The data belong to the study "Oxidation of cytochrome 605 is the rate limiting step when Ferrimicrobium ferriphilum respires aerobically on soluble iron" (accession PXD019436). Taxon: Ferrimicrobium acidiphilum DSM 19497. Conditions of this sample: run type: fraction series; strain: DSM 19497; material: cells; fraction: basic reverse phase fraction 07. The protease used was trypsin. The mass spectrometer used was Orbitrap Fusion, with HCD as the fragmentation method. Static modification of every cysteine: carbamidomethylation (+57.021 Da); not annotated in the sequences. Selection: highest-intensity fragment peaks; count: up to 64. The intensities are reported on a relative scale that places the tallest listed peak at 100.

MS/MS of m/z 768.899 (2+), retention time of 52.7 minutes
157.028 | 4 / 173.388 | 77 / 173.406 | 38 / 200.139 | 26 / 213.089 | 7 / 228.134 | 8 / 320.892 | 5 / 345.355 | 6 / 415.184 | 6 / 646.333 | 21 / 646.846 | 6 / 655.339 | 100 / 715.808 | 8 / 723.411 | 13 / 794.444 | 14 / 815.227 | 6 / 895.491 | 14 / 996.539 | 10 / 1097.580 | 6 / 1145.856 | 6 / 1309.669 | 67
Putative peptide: unidentified